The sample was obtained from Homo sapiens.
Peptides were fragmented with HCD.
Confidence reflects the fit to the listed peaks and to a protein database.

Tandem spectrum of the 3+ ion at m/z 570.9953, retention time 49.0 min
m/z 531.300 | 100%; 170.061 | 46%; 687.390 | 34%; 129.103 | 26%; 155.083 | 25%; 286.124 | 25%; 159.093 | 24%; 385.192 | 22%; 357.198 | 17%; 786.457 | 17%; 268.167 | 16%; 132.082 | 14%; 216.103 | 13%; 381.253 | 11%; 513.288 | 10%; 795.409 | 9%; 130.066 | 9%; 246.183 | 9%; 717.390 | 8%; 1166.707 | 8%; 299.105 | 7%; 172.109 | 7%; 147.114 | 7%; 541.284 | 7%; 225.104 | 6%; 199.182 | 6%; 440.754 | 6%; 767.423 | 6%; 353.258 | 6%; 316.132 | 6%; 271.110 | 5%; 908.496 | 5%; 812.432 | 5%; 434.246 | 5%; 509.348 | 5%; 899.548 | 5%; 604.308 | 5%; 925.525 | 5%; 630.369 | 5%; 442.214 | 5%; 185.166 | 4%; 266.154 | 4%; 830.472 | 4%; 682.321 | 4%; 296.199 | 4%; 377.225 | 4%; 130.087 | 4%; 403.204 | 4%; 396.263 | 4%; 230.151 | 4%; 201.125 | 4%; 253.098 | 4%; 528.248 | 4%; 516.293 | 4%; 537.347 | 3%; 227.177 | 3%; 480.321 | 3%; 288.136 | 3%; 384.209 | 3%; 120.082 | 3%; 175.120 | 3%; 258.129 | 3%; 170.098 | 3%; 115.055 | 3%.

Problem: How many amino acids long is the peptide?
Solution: It has 16 residues.

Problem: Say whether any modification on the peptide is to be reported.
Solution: None.

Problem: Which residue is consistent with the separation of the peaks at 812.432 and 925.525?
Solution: Observed 113.093, residue mass 113.084, matched to leucine or isoleucine (L/I).

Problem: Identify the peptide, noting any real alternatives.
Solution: WETKPGLLVGVPGMVK - 99%

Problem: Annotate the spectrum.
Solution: y5 at 531.300, y7 at 687.390, y1-H2O at 129.103, PG internal at 155.083, PGM internal at 286.124, Imm-W at 159.093, VPGM internal at 385.192, y8 at 786.457, PGL internal at 268.167, PGLL internal at 381.253, b7-NH3 at 795.409, y2 at 246.183, y12 at 1166.707, y1 at 147.114, LL-CO internal at 199.182, b2 at 316.132, b8-NH3 at 908.496, b7 at 812.432, y4 at 434.246, y9 at 899.548, b8 at 925.525, y6 at 630.369, y5++ at 266.154, b6-NH3 at 682.321, y3 at 377.225, y1-NH3 at 130.087, KPGL internal at 396.263, TK internal at 230.151, b4-NH3 at 528.248, PGLLVG internal at 537.347, LL internal at 227.177, PGLLV internal at 480.321, a2 at 288.136

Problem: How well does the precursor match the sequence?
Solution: Theoretical m/z 570.9919; mass error +6.0 ppm.

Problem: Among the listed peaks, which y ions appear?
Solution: y1, y2, y3, y4, y5, y6, y7, y8, y9 and y12.